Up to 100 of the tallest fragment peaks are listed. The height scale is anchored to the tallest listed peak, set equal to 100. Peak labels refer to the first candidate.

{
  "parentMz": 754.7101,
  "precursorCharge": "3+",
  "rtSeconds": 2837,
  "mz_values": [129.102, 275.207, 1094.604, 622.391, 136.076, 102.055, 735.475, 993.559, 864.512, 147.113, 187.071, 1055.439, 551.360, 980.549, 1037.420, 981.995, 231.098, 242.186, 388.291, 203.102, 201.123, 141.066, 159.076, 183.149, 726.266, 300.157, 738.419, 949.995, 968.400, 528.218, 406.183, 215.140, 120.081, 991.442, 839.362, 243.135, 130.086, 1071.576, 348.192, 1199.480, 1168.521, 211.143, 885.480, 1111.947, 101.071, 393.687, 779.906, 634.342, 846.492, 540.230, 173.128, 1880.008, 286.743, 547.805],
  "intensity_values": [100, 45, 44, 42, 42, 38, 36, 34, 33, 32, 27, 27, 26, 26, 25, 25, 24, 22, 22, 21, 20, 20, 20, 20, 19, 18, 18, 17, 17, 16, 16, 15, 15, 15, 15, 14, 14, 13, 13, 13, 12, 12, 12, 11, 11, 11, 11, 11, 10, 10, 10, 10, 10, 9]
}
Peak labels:
* 147.11 = y1+ +K
* 275.21 = y2+ +K
* 388.29 = y3+ +L
* 551.36 = y4+ +Y
* 622.39 = y5+ +A
* 735.48 = y6+ +L
* 864.51 = y7+ +E
* 993.56 = y8+ +E
* 1094.60 = y9+ +T
* 547.81 = y9++
* 982.00 = y16++
* 187.07 = b2+ +AD
* 300.16 = b3+ +L
* 726.27 = b6+ +E(na)M(ox)Q
* 839.36 = b7+ +I
* 968.40 = b8+ +E
* 1055.44 = b9+ +S
* 1168.52 = b10+ +L
* 129.10 = y1-H2O+
* 130.09 = y1-NH3+
* 846.49 = y7-H2O+
* 950.00 = y16-CH4SO++
* 1037.42 = b9-H2O+
* 159.08 = a2+
* 173.13 = int. SL-CO
* 201.12 = int. SL
* 203.10 = int. TE-CO
* 215.14 = int. LT
* 231.10 = int. TE
* 242.19 = int. LK
* 243.14 = int. IE
* 348.19 = int. LAY
* 101.07 = imm Q
* 102.06 = imm E
* 136.08 = imm Y
Assignment: ADLEM(ox)QIESLTEELAYLKK with a sodium ion in place of a proton (+21.982 Da); the site is not settled (fairly high, 90%)
Protein's organism: Homo sapiens; Neutral mass: 2261.108 Da

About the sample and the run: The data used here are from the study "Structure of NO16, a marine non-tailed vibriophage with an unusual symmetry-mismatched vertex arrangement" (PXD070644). Species listed for the study: Vibrio anguillarum and Elsinorevirus NO16. The sample: material: SDS-PAGE gel band (60 kDa) of purified phage preparation; extract: in-gel trypsin digestion. Enzymatic digestion was performed using trypsin. MS/MS on Orbitrap Exploris 240, fragmentation by HCD.